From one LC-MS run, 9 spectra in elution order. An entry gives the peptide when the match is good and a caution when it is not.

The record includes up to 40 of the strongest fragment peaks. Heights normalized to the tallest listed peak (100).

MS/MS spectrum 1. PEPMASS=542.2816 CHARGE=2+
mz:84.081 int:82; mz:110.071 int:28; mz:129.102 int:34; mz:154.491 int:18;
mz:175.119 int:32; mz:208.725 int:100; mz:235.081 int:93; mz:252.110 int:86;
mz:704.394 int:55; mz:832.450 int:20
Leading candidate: NHQTSEIVR
Confidence: fairly confident
Chemical formula: C44H74N16O16 | Theoretical neutral mass: 1082.5469 Da | Intensity explained: 57% | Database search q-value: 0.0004 | Measured neutral mass: 1082.549 Da
Interpreted peaks:
235.081 b2-NH3+
252.110 b2+
704.394 y6+
175.119 y1+
110.071 immonium H
832.450 y7+

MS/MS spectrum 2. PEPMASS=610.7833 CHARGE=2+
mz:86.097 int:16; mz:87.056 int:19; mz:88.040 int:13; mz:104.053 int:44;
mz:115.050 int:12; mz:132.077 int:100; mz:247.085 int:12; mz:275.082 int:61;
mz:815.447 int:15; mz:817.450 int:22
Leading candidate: NC[+57.0215]MPAC[+57.0215]NILK
Confidence: tentative
Measured neutral mass: 1219.552 Da
Interpreted peaks:
275.082 b2+
104.053 immonium M
87.056 a1+
86.097 immonium L/I
815.447 y7+
247.085 a2+

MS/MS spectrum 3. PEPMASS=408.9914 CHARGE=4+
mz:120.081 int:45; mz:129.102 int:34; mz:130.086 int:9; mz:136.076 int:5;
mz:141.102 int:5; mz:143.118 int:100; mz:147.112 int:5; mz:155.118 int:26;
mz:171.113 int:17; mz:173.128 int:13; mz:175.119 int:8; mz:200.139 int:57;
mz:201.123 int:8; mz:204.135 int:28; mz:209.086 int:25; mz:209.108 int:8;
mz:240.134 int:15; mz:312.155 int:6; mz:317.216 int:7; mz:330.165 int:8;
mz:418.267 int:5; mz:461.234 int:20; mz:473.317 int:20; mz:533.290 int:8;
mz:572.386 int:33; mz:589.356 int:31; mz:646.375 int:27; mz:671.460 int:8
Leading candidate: TKSSGPFGSLVVGIKR
Confidence: fairly confident
Chemical formula: C73H125N21O21 | Theoretical neutral mass: 1631.9359 Da | Intensity explained: 33% | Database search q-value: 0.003 | Measured neutral mass: 1631.936 Da
Interpreted peaks:
200.139 y3-NH3++
120.081 immonium F
572.386 y5+
461.234 b5+
473.317 y4+
175.119 y1+
671.460 y6+

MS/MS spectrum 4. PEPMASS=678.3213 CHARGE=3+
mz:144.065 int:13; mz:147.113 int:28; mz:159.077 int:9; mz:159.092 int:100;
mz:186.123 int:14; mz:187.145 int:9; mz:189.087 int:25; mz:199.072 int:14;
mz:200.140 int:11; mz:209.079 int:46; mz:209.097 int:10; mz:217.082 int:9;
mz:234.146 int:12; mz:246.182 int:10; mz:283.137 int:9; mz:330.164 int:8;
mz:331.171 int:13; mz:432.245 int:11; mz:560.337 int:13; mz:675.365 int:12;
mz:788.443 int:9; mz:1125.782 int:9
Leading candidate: DTDGKYYDTWIDKGEVK
Confidence: fairly confident
Chemical formula: C91H133N21O32 | Theoretical neutral mass: 2031.9426 Da | Intensity explained: 62% | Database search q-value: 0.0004 | Measured neutral mass: 2031.942 Da
Interpreted peaks:
159.092 immonium W
147.113 y1+
189.087 a2+
186.123 int. GK
199.072 b2-H2O+
560.337 y5+
675.365 y6+
432.245 y4+
246.182 y2+
788.443 y7+
217.082 b2+

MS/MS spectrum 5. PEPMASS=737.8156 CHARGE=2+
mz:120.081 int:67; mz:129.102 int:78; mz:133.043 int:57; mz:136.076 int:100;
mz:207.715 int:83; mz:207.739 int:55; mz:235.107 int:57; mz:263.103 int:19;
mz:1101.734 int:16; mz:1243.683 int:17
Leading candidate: DFYC[+57.0215]NC[+57.0215]HIKFA
Confidence: tentative
Measured neutral mass: 1473.617 Da
Interpreted peaks:
136.076 immonium Y
120.081 immonium F
235.107 a2+
133.043 immonium C(cam)
263.103 b2+

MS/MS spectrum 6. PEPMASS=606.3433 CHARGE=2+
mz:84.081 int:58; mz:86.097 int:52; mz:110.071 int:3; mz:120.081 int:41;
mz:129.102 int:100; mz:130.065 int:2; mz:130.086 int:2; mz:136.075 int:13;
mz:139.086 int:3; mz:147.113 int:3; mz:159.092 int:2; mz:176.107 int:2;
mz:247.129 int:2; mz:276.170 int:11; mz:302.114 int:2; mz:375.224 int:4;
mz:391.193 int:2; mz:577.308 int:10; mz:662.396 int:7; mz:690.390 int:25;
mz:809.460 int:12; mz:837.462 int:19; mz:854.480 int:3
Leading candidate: GRYTVIFKDL
Confidence: fairly confident
Chemical formula: C57H90N14O15 | Theoretical neutral mass: 1210.6710 Da | Intensity explained: 64% | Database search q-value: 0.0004 | Measured neutral mass: 1210.672 Da
Interpreted peaks:
84.081 immonium K-NH3
86.097 immonium L/I
120.081 immonium F
690.390 b6+
837.462 b7+
136.075 immonium Y
276.170 int. FK
577.308 b5+
662.396 a6+
375.224 y3+
247.129 y2+

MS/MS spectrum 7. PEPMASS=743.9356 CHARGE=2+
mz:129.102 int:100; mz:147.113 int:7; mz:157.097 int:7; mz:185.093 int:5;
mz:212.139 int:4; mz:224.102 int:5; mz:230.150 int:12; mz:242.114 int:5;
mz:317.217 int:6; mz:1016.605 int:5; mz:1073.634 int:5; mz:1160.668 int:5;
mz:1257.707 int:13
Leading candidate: TKPSGPFGSLVVGIK
Confidence: fairly confident
Chemical formula: C69H115N17O19 | Theoretical neutral mass: 1485.8555 Da | Intensity explained: 93% | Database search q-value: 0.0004 | Measured neutral mass: 1485.857 Da
Interpreted peaks:
129.102 y1-H2O+
1257.707 y13+
230.150 b2+
147.113 y1+
317.217 y3+
1016.605 y10+
224.102 int. PSG-H2O
1073.634 y11+
1160.668 y12+
242.114 int. PSG
212.139 b2-H2O+

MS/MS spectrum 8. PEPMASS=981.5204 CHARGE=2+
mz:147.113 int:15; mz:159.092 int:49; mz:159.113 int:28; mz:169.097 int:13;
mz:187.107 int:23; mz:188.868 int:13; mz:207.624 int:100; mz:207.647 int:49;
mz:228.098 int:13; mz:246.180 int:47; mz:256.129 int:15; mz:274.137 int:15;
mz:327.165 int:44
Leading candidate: SVSAWYGEVKDVNPAIVK
Confidence: tentative
Measured neutral mass: 1961.026 Da
Interpreted peaks:
159.092 immonium W
246.180 y2+
327.165 b4-H2O+
159.113 a2+
187.107 b2+
147.113 y1+
256.129 b3-H2O+
274.137 b3+
169.097 b2-H2O+

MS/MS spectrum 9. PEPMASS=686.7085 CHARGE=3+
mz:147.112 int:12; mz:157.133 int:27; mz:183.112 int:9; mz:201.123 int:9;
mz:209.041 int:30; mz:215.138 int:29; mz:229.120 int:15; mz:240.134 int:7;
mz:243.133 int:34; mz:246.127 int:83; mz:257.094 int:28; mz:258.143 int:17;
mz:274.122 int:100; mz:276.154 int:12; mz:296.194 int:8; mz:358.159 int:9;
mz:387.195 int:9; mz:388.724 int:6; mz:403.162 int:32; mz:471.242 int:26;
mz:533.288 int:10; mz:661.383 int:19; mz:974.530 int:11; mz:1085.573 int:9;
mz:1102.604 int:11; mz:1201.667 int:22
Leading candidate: IC[+57.0215]LELDIVQEAIKKEEK
Confidence: fairly confident
Chemical formula: C90H156N22O30S | Theoretical neutral mass: 2057.1078 Da | Intensity explained: 75% | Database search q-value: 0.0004 | Measured neutral mass: 2057.104 Da
Interpreted peaks:
274.122 b2+
246.127 a2+
243.133 int. LE
403.162 int. C[+57.0215]LE
215.138 int. LE-CO
471.242 int. LELD
1201.667 y10+
661.383 y5+
258.143 y2-H2O+
147.112 y1+
276.154 y2+
1102.604 y9+
974.530 y8+
533.288 y4+
1085.573 y9-NH3+
358.159 int. ELD

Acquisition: Derived from Hemiscolopendra marginata. Recorded for this sample: material: whole venom; treatment: spiked with E. coli protein standards. The proteins were cleaved with trypsin. For these measurements the instrument was Q Exactive.